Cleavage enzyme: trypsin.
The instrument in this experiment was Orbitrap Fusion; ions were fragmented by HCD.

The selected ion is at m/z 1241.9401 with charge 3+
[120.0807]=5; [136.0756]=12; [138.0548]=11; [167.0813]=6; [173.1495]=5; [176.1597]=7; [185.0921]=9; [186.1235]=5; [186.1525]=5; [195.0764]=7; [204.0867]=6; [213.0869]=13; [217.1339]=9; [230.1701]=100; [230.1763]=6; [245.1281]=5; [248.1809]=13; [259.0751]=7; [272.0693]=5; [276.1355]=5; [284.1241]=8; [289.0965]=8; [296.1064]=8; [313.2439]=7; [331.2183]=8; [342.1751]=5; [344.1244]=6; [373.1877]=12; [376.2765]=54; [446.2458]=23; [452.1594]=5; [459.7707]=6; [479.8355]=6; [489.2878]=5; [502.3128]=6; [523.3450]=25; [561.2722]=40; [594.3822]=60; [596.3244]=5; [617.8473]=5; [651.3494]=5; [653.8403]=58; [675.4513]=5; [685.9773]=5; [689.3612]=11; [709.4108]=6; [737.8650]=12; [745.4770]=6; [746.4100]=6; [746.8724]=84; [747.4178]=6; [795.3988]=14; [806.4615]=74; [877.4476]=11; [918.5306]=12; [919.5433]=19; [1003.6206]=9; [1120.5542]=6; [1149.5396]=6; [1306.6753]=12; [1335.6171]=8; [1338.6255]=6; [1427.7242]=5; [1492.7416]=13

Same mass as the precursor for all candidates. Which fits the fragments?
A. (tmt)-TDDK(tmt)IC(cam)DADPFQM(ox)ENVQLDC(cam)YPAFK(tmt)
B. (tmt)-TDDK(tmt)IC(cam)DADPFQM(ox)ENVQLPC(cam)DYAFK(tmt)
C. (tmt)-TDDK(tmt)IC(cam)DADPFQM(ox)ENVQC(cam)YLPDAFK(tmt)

Selected: C, (tmt)-TDDK(tmt)IC(cam)DADPFQM(ox)ENVQC(cam)YLPDAFK(tmt). Matches (b and y ions) = 15 for A, 15 for B and 18 for C.

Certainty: 99%
Peak assignments: 120.08 = imm(F), 136.08 = imm(Y), 185.09 = internal DP-CO, 213.09 = internal DP, 217.13 = internal PF-CO, 230.17 = intact tag, 245.13 = internal PF, 276.14 = internal FQ, 284.12 = internal ADP, 289.10 = internal QC(cam), 331.22 = b_1, 342.18 = internal NVQ, 373.19 = internal PFQ, 376.28 = y_1, 446.25 = b_2, 452.16 = internal QC(cam)Y, 459.77 = b_4++, 523.35 = y_2, 561.27 = b_3, 594.38 = y_3, 596.32 = b_6++, 653.84 = b_7++, 689.36 = b_8++, 709.41 = y_4, 737.87 = b_9-H2O++, 746.41 = internal DK(tmt)IC(cam), 746.87 = b_9++, 795.40 = b_10++, 806.46 = y_5, 918.53 = b_4, 919.54 = y_6, 1306.68 = b_7, 1492.74 = b_9